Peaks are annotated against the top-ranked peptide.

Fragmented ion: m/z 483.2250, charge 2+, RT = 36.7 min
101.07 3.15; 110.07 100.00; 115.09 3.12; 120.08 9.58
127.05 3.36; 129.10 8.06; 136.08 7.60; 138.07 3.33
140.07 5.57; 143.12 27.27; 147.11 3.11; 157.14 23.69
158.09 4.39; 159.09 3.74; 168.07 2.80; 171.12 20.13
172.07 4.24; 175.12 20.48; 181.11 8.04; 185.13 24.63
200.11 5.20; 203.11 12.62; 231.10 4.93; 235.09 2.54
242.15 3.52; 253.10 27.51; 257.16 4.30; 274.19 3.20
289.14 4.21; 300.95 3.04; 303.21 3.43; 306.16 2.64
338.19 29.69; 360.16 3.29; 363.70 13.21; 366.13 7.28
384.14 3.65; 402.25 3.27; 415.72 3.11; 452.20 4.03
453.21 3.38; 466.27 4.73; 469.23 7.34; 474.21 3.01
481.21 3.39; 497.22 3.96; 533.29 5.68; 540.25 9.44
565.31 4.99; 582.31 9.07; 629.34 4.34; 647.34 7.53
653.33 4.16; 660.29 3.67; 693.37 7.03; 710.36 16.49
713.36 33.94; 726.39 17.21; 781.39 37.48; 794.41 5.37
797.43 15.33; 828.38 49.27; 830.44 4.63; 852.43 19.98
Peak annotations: y(1) at 175.12, y(2) at 306.16, y(3) at 469.23, y(4) at 582.31, y(5) at 713.36, y(6) at 828.38, b(2) at 253.10, b(3) at 384.14, b(4) at 497.22, b(5) at 660.29, y(1)-NH3 at 158.09, y(2)-NH3 at 289.14, y(3)-NH3 at 452.20, b(2)-H2O at 235.09, b(3)-H2O at 366.13, int DML at 360.16, immonium H at 110.07, immonium Y at 136.08
Best match: HDMLYMR, probability 99%
Modified residues: none; Formula: C41H64N12O11S2; Precursor mass error: +9.9 ppm; Matched intensity: 41%; Bond coverage: 6 of 6; Source protein: Ribokinase (rbsK, A0A9Q3SY32); Location: 266-272; Precursor neutral mass: 964.435 Da
Probable co-eluting peptide: IAAGLSDYR/2 at m/z 483.26, with b(2) at 185.13, y(2) at 338.19, y(3) at 453.21, y(4) at 540.25, y(5) at 653.33, y(6) at 710.36, y(7) at 781.39, y(8) at 852.43

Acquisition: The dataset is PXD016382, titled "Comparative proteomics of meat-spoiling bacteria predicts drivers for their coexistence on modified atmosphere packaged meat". Sample conditions: material: bacterial cells; medium: meat simulation medium; time: exponential growth phase. Digest: trypsin. These are HCD spectra acquired on Q Exactive HF-X.